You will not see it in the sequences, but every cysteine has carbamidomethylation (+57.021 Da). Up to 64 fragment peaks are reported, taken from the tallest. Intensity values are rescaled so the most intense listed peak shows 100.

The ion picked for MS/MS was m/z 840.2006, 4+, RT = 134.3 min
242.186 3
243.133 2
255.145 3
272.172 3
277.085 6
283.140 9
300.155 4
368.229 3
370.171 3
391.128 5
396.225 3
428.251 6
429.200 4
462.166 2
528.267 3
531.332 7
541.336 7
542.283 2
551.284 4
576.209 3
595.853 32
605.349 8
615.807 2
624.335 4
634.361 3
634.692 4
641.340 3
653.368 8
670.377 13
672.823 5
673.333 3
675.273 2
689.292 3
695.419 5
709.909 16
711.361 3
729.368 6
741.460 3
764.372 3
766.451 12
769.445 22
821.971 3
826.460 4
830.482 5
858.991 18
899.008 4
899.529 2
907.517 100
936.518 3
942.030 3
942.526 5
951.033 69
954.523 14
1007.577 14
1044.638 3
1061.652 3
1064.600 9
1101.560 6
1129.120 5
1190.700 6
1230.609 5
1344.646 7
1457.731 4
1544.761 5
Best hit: KIGELEVGQM(ox)ENISPGQIIDEPIRPVNIPR [confident, 99%]
Formula: C146H245N41O47S
Theoretical neutral mass: 3356.7762 Da
Precursor mass error: -0.9 ppm
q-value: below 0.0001
Source protein: Unconventional myosin-Va (Myo5a, Q99104)
Position in protein: 1437-1466
Protein's organism: Mus musculus
Measured neutral mass: 3356.773 Da
Order not shown by the fragments: K1-I2, G3-E4, P22-R24, P25-I28, P29-R30
Ion assignments:
y(16)²⁺: 907.517
y(17)²⁺: 951.033
y(10)²⁺: 595.853
b(7): 769.445
y(15)²⁺: 858.991
y(12)²⁺: 709.909
y(18)²⁺: 1007.577
b(9): 954.523
b(6): 670.377
y(13)²⁺: 766.451
y(19)²⁺: 1064.600
internal-PGQ: 283.140
y(11)²⁺: 653.368
y(16)³⁺: 605.349
b(12): 1344.646
y(9)²⁺: 531.332
b(5): 541.336
y(10): 1190.700
internal-M(ox)E: 277.085
b(4): 428.251
b(13)²⁺: 729.368
b(10): 1101.560
y(6): 695.419
b(14): 1544.761
internal-M(ox)EN: 391.128
y(20)²⁺: 1129.120
y(17)-NH3²⁺: 942.526
b(11): 1230.609
y(14)²⁺: 830.482
b(12)²⁺: 672.823
b(10)²⁺: 551.284
b(8): 826.460
b(13): 1457.731
y(17)³⁺ iso1: 634.692
internal-IGE: 300.155
y(16)-NH3²⁺: 899.008
internal-GELE: 429.200
internal-PGQIID: 624.335
y(2)-NH3: 255.145
y(9): 1061.652
b(9)-H2O: 936.518
internal-PGQI: 396.225
y(2): 272.172
y(3)-NH3: 368.229
y(17)³⁺: 634.361
y(14)-NH3²⁺: 821.971
internal-SPGQ: 370.171
y(9)-NH3: 1044.638
y(17)-H2O²⁺: 942.030
b(14)-NH3²⁺: 764.372
b(2): 242.186
internal-EL: 243.133
internal-GQM(ox)E: 462.166
b(11)²⁺: 615.807
b(10)-H2O²⁺: 542.283

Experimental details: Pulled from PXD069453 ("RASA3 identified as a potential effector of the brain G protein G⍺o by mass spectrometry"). The sample was sourced from Mus musculus. The sample: material: whole brain lysate immunoprecipitate; treatment: anti-Gαo IP, GDP; dose: 100 µM nucleotide; extract: gel plug in-gel tryptic digest. The peptides result from digestion with trypsin. The instrument was Q Exactive Plus.